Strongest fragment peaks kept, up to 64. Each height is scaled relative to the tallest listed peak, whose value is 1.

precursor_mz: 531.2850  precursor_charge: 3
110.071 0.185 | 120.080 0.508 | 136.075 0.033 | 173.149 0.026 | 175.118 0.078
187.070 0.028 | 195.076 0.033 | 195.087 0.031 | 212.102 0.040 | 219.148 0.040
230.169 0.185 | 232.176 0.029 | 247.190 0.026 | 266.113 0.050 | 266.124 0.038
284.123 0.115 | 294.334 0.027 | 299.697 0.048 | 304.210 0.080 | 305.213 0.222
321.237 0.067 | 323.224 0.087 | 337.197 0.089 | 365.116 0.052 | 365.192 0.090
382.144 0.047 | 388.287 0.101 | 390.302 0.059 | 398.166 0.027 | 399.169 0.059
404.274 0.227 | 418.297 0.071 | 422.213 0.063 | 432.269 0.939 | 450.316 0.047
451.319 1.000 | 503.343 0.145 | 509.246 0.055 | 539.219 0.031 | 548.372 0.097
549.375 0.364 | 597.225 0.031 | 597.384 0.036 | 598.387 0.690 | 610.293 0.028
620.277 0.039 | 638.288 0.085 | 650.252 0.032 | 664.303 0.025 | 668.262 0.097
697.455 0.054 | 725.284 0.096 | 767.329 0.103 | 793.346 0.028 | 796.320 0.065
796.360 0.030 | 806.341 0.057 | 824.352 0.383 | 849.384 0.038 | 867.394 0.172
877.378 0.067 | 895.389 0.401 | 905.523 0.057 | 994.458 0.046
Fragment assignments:
m/z 451.319: y1
m/z 598.387: y2
m/z 299.697: y2 2+
m/z 697.455: y3
m/z 365.192: b4
m/z 422.213: b5
m/z 509.246: b6
m/z 638.288: b7
m/z 767.329: b8
m/z 824.352: b9
m/z 895.389: b10
m/z 994.458: b11
m/z 620.277: b7-H2O
m/z 806.341: b9-H2O
m/z 877.378: b10-H2O
m/z 337.197: a4
m/z 610.293: a7
m/z 796.360: a9
m/z 867.394: a10
m/z 187.070: int EG
m/z 195.087: int HG
m/z 266.124: int GAH
m/z 110.071: imm(H)
m/z 120.080: imm(F)
m/z 305.213: whole tag
Shortlist: {"VGAHGSEEGAVFK(tmtpro)": 0.99}
Theoretical neutral mass: 1590.8327 Da
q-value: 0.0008
Source protein: Cytoskeleton-associated protein 4 (Ckap4, Q8BMK4)
Organism: Mus musculus
Measured neutral mass: 1590.833 Da
Order not shown by the fragments: V1-H4

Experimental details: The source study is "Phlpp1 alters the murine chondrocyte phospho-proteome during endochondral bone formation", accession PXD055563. Sample species: Mus musculus. Recorded for this sample: material: chondrocytes; extract: total protein (unenriched); fraction: 03. The digest was prepared with trypsin. Mass spectrometer used: Orbitrap Fusion Lumos.